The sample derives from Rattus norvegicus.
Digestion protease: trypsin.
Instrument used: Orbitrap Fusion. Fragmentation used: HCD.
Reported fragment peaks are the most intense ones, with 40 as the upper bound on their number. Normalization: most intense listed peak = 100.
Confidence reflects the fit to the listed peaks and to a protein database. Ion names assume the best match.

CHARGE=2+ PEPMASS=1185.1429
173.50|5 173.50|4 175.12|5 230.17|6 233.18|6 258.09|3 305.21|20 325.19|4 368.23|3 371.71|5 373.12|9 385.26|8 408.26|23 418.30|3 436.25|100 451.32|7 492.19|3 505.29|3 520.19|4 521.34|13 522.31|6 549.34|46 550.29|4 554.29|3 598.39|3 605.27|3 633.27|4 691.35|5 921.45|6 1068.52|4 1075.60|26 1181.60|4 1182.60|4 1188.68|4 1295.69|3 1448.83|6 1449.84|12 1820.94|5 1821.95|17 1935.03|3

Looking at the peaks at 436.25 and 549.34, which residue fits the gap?
The spacing comes out at 113.09. That corresponds to leucine or isoleucine (L/I), residue mass 113.08.

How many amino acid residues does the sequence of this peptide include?
Residues: 17.

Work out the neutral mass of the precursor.
2368.271 Da, the result of (m/z minus 1.00728) times 2.

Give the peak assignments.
{"175.12": "y1", "385.26": "y3", "522.31": "y4", "1075.60": "y9", "1188.68": "y10", "1448.83": "y12", "1820.94": "y15", "436.25": "b1", "549.34": "b2", "921.45": "b5", "1068.52": "b6", "1181.60": "b7", "368.23": "y3-NH3", "505.29": "y4-NH3", "408.26": "a1", "521.34": "a2", "258.09": "internal-PC[Carbamidomethyl]", "325.19": "internal-PVQ", "373.12": "internal-PC[Carbamidomethyl]D", "520.19": "internal-PC[Carbamidomethyl]DF", "554.29": "internal-PVQTQ", "633.27": "internal-PC[Carbamidomethyl]DFL", "691.35": "internal-PVQTQH", "305.21": "tag ion", "1182.60": "b7 isotope"}

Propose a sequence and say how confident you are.
[TMTpro]-MIPC[Carbamidomethyl]DFLIPVQTQHPIR
ID confidence: 0.99
Next best: -

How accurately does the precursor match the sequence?
The calculated m/z equals 1185.1433; accordingly, the error equals -0.3 ppm.

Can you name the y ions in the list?
y1, y3, y4, y9, y10, y12 and y15.